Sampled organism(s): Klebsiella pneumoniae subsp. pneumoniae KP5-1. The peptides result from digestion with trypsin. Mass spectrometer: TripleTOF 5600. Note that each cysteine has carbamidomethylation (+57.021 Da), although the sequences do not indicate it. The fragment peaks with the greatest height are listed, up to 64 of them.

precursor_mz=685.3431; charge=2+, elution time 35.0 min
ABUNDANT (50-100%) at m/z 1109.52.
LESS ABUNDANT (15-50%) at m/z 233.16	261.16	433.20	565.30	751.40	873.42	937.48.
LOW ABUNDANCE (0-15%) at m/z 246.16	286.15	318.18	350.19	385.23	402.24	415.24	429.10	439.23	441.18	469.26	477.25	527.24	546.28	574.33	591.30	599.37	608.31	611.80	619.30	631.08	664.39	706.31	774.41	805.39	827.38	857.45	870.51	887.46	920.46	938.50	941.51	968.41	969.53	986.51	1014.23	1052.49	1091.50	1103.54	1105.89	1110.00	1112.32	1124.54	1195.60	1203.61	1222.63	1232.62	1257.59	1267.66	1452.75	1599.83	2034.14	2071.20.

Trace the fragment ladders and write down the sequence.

A precursor at m/z 685.3431 with charge 2+ means a neutral mass of 1368.672 Da.

y ions read from the C-terminal end; the starting point is water plus a proton (19.018):
y2 246.16: +227.14 = a gap that could be A + R, or L/I + N, or Q + V
y4 402.24: +156.08 = a gap that could be G + V
y5 565.30: +163.06 = Y
y6 664.39: +99.09 = V
y ion 1222.63: +558.24 = a gap, left open
What remains between the final y ion and the whole peptide (MH+)? 147.05 = F

The b ions, taken from the N-terminus, build up from a proton (1.007):
b2 261.16: +260.15 = a gap that could be F + L/I
b3 318.18: +57.02 = G
b4 433.20: +115.02 = D
b5 619.30: +186.10 = W
b ion 805.39: +186.09 = a gap that could be W, or S + V
b ion 1124.54: +319.15 = a gap that could be R + Y
b ion 1195.60: +71.06 = A
MH+ minus water minus the last b ion: 156.07 = R

Given the precursor mass, the b ion at 261.16 and the y ion at 1222.63 break bonds that are 113.10 apart: L/I
Given the precursor mass, the b ion at 619.30 and the y ion at 664.39 break bonds that are 87.00 apart: S

Reading, N- to C-terminus: FLGDWSVY[gap 156.08]AR (unresolved stretches are given as masses). L is written for L/I.

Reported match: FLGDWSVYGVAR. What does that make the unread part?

156.08 Da is GV, whose residues add up to 156.090.
The whole peptide comes to 1368.683 Da, against 1368.672 measured.

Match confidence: very strong, 99%
Fragment assignments: a2 at 233.16, y2 at 246.16, b2 at 261.16, b3 at 318.18, y4-NH3 at 385.23, y4 at 402.24, b4 at 433.20, y8++ at 469.26, y10-H2O++ at 546.28, y5 at 565.30, y11++ at 611.80, b5 at 619.30, y6 at 664.39, b6 at 706.31, y7 at 751.40, b7 at 805.39, y8-NH3 at 920.46, y8 at 937.48, b8 at 968.41, y9 at 1052.49, y10-H2O at 1091.50, y10 at 1109.52, b10 at 1124.54, b11 at 1195.60, y11 at 1222.63